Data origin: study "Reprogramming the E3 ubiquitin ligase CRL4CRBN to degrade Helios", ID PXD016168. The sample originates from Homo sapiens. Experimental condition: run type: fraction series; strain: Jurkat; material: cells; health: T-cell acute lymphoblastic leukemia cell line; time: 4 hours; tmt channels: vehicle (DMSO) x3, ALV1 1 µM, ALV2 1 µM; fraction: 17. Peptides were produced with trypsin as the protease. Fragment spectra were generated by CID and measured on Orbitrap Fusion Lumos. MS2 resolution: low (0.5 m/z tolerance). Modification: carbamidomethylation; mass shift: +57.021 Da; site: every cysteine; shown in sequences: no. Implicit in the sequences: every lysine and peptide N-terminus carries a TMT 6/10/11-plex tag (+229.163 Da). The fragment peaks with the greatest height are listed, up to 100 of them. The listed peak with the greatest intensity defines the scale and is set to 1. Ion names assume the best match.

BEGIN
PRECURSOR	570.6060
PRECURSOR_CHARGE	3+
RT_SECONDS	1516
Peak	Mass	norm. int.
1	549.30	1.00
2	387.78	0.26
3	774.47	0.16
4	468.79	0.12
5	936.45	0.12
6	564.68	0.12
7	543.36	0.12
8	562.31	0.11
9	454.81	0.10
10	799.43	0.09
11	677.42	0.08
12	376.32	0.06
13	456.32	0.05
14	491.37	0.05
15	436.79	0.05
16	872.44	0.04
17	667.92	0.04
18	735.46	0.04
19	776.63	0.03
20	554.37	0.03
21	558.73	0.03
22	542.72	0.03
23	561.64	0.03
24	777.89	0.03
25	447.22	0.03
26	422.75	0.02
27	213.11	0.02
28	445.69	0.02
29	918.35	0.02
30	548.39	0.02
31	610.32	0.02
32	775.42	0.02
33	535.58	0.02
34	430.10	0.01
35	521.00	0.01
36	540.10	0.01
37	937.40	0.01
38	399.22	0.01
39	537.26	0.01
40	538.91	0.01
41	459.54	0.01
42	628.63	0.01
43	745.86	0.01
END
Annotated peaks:
ion	m/z
y1	376.32
y5++	387.78
y6++	456.32
b5++	468.79
y2	491.37
y3	562.31
prec-H2O+++	564.68
b9++	667.92
y4	677.42
y5	774.47
y5 iso1	775.42
b4	799.43
b5	936.45
b5 iso1	937.40
Interpretation: CM(+15.99)FDHPDADK (secure)
Formula: C67[13C]8H114N16[15N]2O23S2 | Monoisotopic mass: 1708.7955 Da | Precursor error: +0.4 ppm | Share of listed intensity explained: 42% | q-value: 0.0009 | Protein: Endoribonuclease Dicer (DICER1, Q9UPY3) | Protein's organism: Homo sapiens | Precursor neutral mass: 1708.796 Da | Order not fixed by the main ion series: C1-D4